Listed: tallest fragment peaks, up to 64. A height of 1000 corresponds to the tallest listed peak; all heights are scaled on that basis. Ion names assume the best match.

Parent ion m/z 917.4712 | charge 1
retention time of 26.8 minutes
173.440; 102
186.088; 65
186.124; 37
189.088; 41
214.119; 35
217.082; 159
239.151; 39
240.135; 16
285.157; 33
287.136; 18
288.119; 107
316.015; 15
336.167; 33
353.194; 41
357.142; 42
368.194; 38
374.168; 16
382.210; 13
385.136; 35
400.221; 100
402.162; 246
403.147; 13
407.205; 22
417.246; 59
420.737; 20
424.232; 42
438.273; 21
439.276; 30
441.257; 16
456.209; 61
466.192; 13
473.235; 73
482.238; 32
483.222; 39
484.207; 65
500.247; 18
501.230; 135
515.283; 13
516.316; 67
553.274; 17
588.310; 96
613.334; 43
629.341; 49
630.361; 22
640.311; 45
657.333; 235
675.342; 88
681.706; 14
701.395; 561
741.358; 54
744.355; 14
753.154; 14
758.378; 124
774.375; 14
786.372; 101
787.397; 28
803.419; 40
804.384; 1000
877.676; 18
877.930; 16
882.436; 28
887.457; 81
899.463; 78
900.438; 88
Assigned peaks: y3 (417.246) | y4 (516.316) | y5 (630.361) | y6 (701.395) | b2 (217.082) | b3 (288.119) | b4 (402.162) | b5 (501.230) | b6 (657.333) | b7 (786.372) | y5-NH3 (613.334) | b4-NH3 (385.136) | b5-H2O (483.222) | b5-NH3 (484.207) | b6-NH3 (640.311) | a2 (189.088) | a4 (374.168) | a5 (473.235) | a6 (629.341) | a7 (758.378) | precursor-H2O (899.463) | precursor-NH3 (900.438) | AN internal (186.088) | NV-CO internal (186.124) | NV internal (214.119) | ANV internal (285.157) | ANVR internal (441.257)
Sequence: SEANVREI (prob. 0.98)
Modifications: none; Share of listed intensity explained: 53%; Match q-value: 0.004; Source protein: Transitional endoplasmic reticulum ATPase (VCP, P55072); Protein positions: 555-562; Protein's organism: Homo sapiens; Measured neutral mass: 916.464 Da; Order not shown by the fragments: S1-E2

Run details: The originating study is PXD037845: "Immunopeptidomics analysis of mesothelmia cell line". Source species: Homo sapiens. These peptides were analyzed without prior protease digestion. Mass spectrometer: Orbitrap Fusion.